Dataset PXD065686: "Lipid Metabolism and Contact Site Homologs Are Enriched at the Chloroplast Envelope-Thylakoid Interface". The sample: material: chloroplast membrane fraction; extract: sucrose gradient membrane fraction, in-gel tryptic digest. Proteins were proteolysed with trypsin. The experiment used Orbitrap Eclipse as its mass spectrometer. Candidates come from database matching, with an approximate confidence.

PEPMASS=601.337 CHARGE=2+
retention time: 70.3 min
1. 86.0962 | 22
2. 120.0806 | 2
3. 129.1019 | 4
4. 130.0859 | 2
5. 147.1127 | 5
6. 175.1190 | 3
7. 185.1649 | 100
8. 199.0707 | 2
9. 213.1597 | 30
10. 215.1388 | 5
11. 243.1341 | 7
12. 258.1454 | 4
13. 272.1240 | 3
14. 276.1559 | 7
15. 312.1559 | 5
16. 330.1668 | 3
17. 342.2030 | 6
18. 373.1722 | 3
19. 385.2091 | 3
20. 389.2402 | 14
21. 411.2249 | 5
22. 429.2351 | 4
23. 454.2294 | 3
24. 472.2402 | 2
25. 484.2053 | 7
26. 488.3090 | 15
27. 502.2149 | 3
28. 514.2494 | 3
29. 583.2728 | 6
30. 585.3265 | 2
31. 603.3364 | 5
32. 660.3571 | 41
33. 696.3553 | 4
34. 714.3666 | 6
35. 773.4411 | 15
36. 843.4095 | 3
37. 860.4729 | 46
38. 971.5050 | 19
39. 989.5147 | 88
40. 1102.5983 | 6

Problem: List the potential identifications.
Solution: VIESLGDVLEK
Match probability: 99%
Alternatives: n/a

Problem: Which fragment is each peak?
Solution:
147.11 → y1 +K
276.16 → y2 +E
389.24 → y3 +L
488.31 → y4 +V
603.34 → y5 +D
660.36 → y6 +G
773.44 → y7 +L
860.47 → y8 +S
989.51 → y9 +E
1102.60 → y10 +I
213.16 → b2 +VI
342.20 → b3 +E
429.24 → b4 +S
714.37 → b7 +LGD
129.10 → y1-H2O
130.09 → y1-NH3
258.15 → y2-H2O
585.33 → y5-H2O
971.51 → y9-H2O
411.22 → b4-H2O
696.36 → b7-H2O
185.16 → a2
215.14 → IE-CO internal
243.13 → IE internal
272.12 → GDV internal
312.16 → IES-H2O internal
330.17 → IES internal
373.17 → SLGD internal
385.21 → LGDV internal
86.10 → imm L/I

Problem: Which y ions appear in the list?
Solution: y1, y2, y3, y4, y5, y6, y7, y8, y9 and y10.